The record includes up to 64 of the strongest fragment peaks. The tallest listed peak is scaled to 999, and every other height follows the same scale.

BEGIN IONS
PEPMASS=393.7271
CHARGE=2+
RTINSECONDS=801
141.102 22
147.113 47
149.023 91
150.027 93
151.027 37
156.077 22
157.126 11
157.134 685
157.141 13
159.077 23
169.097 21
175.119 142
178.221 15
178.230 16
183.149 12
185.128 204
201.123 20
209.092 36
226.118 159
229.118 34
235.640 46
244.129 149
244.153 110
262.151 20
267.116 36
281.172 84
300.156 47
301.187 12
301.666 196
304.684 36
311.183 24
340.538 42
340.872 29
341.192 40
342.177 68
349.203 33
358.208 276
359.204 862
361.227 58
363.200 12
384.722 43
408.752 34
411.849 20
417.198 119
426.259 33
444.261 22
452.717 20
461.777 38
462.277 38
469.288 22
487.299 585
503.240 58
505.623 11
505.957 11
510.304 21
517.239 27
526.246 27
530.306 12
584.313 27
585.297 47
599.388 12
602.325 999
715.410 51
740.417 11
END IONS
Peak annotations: 175.12 (y1), 262.15 (y2), 359.20 (y3), 487.30 (y4), 244.15 (y4^2+), 602.33 (y5), 301.67 (y5^2+), 715.41 (y6), 358.21 (y6^2+), 185.13 (b2), 300.16 (b3), 341.19 (y3-18), 342.18 (y3-17), 469.29 (y4-18), 235.64 (y4-17^2+), 584.31 (y5-18), 585.30 (y5-17), 349.20 (y6-18^2+), 157.13 (a2), 384.72 (p-18^2+), 201.12 (LD-28 internal), 229.12 (LD internal), 244.13 (DK internal)
Sequences that fit:
1. ALDKPSR, confident, 99%
Monoisotopic mass: 785.4396 Da
Error: +0.1 ppm
Intensity explained: 76%
Backbone bonds with an ion: 6 of 6
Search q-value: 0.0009
Residues the ladder does not order: none

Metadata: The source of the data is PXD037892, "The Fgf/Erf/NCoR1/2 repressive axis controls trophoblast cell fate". Sample organism: Mus musculus. Sample details: strain: TSGFP trophoblast stem cell line; material: trophoblast stem cells; genotype: Tbl1x-3xFlag overexpression; treatment: PD0325901; dose: 3 µM; extract: anti-FLAG co-immunoprecipitation of nuclear extract, on-bead digest; method: Orbitrap Fusion Lumos. Cleavage enzyme: trypsin. Dissociation method: HCD.